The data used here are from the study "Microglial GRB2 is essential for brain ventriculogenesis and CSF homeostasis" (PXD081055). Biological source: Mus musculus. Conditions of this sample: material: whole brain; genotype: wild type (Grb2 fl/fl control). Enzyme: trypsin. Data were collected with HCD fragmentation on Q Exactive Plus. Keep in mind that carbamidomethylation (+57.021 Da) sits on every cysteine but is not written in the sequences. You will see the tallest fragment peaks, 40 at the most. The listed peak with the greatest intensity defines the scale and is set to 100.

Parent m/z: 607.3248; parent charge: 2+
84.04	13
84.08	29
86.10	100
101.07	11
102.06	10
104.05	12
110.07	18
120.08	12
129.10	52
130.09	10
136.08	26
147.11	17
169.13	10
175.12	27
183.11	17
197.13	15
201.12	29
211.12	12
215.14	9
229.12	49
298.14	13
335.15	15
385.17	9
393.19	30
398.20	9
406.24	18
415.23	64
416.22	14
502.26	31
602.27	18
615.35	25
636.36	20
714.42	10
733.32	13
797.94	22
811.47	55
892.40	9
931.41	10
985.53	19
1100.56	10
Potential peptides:
* LDSSPVLSPGNK	0.99
Molecular formula: C52H88N14O19 | Calculated mass: 1212.6350 Da | Precursor error: +0.0 ppm | Species: Mus musculus
Peaks accounted for:
84.04	13 <?>
84.08	29 <immonium K-NH3>
86.10	100 <immonium L/I>
101.07	11 <?>
102.06	10 <?>
104.05	12 <?>
110.07	18 <?>
120.08	12 <?>
129.10	52 <y1-H2O>
130.09	10 <y1-NH3>
136.08	26 <?>
147.11	17 <y1>
169.13	10 <PV-CO internal>
175.12	27 <?>
183.11	17 <?>
197.13	15 <PV internal>
201.12	29 <a2>
211.12	12 <?>
215.14	9 <?>
229.12	49 <b2>
298.14	13 <b3-H2O>
335.15	15 <?>
385.17	9 <b4-H2O>
393.19	30 <?>
398.20	9 <y4-NH3>
406.24	18 <y8++>
415.23	64 <y4>
416.22	14 <?>
502.26	31 <y5>
602.27	18 <?>
615.35	25 <y6>
636.36	20 <?>
714.42	10 <y7>
733.32	13 <?>
797.94	22 <?>
811.47	55 <y8>
892.40	9 <?>
931.41	10 <?>
985.53	19 <y10>
1100.56	10 <y11>